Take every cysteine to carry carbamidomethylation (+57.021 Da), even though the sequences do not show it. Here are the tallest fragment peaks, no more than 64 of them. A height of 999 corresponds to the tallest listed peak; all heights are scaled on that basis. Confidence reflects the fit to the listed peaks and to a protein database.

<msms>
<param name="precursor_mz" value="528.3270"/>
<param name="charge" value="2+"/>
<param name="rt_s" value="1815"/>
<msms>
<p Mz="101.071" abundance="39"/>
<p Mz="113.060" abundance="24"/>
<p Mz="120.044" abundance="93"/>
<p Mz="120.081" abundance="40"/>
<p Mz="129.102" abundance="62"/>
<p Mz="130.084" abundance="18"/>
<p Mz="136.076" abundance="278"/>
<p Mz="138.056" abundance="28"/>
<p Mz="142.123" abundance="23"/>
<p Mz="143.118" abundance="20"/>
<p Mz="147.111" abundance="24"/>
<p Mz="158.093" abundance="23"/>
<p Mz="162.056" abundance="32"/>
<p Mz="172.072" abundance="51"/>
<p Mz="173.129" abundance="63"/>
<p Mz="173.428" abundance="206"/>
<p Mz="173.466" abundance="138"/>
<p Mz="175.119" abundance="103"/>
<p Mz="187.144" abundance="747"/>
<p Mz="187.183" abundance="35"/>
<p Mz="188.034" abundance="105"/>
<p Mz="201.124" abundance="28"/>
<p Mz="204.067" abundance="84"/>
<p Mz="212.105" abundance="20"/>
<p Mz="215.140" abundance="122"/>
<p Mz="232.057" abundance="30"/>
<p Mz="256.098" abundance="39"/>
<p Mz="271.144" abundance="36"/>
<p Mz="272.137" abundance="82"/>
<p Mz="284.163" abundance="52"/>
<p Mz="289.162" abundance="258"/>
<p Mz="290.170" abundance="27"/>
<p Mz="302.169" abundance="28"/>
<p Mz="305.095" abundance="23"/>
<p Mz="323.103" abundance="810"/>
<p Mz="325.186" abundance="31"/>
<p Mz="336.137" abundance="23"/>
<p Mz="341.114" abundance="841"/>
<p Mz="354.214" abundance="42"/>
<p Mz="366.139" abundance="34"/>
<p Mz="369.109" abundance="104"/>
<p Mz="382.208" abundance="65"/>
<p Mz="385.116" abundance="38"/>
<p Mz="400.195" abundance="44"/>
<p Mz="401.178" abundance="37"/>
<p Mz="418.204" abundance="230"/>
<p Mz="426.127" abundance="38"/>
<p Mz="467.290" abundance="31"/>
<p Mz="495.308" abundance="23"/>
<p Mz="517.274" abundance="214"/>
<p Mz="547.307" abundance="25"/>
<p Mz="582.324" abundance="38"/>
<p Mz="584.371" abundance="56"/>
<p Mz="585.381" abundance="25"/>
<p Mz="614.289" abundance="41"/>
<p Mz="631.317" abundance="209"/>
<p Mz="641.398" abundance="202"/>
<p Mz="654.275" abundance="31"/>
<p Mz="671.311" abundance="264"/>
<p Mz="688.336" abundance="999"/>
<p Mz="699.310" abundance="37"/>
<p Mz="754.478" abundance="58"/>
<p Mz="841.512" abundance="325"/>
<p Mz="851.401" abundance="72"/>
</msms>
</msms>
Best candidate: TISIGPNILK
Est. probability: 0.98
Could also be: none
Modifications: none
Mass error: +0.8 ppm
Protein: Autotransporter beta-domain protein (HMPREF0397_1159, D5RD74)
Measured neutral mass: 1054.639 Da
Residues the ladder does not order: T1-I2, P6-L9
Peak assignments: 147.111 y1; 584.371 y5; 641.398 y6; 754.478 y7; 841.512 y8; 215.140 b2; 302.169 b3; 129.102 y1-H2O; 130.084 y1-NH3; 284.163 b3-H2O; 187.144 a2; 325.186 internal PNI; 382.208 internal IGPN

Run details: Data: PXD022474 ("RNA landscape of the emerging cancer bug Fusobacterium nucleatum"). The analysed material came from Fusobacterium nucleatum subsp. nucleatum ATCC 23726. The sample was digested using trypsin. MS2 spectra: HCD, acquired on Orbitrap Fusion.